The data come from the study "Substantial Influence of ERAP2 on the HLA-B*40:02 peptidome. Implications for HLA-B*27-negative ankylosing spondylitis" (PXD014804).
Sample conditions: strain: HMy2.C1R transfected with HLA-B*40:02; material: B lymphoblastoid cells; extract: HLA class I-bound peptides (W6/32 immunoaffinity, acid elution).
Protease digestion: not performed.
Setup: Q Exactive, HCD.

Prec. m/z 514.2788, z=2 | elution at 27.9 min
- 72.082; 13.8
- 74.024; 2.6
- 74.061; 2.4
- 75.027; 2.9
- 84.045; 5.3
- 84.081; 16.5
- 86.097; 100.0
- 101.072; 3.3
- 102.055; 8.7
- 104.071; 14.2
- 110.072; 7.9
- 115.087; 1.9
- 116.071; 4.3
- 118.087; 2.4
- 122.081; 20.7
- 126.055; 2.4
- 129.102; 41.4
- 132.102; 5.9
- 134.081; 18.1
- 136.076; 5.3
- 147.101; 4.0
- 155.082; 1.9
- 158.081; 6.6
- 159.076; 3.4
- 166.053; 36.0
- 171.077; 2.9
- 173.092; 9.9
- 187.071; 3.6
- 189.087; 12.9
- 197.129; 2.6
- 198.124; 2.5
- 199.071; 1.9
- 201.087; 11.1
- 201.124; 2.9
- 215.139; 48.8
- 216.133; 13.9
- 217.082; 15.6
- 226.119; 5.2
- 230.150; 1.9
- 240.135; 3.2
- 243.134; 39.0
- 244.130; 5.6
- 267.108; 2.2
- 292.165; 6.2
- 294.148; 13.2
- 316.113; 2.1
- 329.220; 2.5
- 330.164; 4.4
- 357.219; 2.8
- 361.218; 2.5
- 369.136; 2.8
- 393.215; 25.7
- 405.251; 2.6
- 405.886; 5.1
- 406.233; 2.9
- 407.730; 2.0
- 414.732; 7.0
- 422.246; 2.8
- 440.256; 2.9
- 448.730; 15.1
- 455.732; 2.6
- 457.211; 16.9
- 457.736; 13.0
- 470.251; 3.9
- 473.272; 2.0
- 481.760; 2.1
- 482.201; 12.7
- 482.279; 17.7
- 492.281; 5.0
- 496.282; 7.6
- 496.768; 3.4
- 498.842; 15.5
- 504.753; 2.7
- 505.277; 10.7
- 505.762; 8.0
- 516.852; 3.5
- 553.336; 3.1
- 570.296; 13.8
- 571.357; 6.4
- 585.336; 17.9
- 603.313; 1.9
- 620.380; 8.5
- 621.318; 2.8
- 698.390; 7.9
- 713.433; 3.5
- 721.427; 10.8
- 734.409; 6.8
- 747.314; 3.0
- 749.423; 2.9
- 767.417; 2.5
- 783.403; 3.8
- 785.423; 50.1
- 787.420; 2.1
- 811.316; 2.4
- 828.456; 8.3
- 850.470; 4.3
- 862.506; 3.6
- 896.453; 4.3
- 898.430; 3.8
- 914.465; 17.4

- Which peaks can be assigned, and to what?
  imm E-H2O at 84.05; imm K-NH3 at 84.08; imm L/I at 86.10; imm E at 102.06; imm Y at 136.08; y1 at 166.05; int. ES-CO at 189.09; int. SK-H2O at 198.12; int. ES-H2O at 199.07; a2 at 215.14; int. SK at 216.13; int. ES at 217.08; y2-CH4SO at 230.15; b2 at 243.13; int. YK at 292.17; y2 at 294.15; int. SKI at 329.22; b3 at 330.16; y6-CH4SO 2+ at 361.22; y6 2+ at 393.22; int. KIY at 405.25; y7-H2O 2+ at 448.73; y3 at 457.21; y7 2+ at 457.74; precursor-CH4SO 2+ at 482.28; int. SKIY at 492.28; precursor-H2O 2+ at 505.28; precursor-NH3 2+ at 505.76; b5-H2O at 553.34; y4 at 570.30; y5 at 698.39; y6-CH4SO at 721.43; b6 at 734.41; y6-H2O at 767.42; y6 at 785.42; y7-CH4SO at 850.47; b7 at 862.51; y7-H2O at 896.45; y7 at 914.47

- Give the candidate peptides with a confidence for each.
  {"IESKIYKM[Oxidation]": 0.99}

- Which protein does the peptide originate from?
  Casein kinase I isoform delta (CSNK1D, P48730), residues 51 to 58.

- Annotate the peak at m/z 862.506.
  The identity of the m/z 862.506 peak is b7: the first 7 residues (IESKIYK), charge 1+.

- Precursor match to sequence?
  The mass error is +1.0 ppm, as the calculated m/z is 514.2783.

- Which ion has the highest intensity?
  The annotation at m/z 86.097 is imm L/I, which stands for the immonium ion of leucine or isoleucine.